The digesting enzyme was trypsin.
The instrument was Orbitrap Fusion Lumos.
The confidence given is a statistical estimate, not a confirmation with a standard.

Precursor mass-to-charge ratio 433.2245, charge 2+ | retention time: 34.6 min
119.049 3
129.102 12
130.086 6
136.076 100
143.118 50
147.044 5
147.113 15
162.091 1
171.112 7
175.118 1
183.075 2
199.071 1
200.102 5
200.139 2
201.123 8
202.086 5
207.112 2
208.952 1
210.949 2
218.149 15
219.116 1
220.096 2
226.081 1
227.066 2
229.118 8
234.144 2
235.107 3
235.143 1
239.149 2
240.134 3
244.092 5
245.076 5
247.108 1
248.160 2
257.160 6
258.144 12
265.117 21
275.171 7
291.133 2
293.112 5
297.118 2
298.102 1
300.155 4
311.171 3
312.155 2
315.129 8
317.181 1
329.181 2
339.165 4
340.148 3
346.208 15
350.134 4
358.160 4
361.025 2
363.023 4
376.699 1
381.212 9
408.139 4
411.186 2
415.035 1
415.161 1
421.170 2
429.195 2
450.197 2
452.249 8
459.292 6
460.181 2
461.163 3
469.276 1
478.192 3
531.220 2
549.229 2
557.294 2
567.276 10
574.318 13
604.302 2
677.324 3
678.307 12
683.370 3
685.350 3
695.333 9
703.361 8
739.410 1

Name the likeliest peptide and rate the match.
#1 GLQDAYAK [0.99]

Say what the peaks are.
y(1)-H2O 129.102, y(1)-NH3 130.086, Y immonium 136.076, a(2) 143.118, y(1) 147.113, b(2) 171.112, y(2)-H2O 200.139, y(2)-NH3 201.123, int(AY-CO) 207.112, y(2) 218.149, int(AY) 235.107, int(QD) 244.092, int(QDA) 315.129, y(6)-H2O^2 339.165, int(DAY) 350.134, y(3) 381.212, int(DAYA) 421.170, y(4) 452.249, int(QDAY) 478.192, y(5) 567.276, y(6)-H2O 677.324, y(6)-NH3 678.307, y(6) 695.333

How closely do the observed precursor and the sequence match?
The m/z calculates to 433.2243, so the error is +0.4 ppm.

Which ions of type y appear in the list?
y1, y2, y3, y4, y5 and y6.

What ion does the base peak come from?
What appears at m/z 136.076 is Y immonium, namely the immonium ion of tyrosine.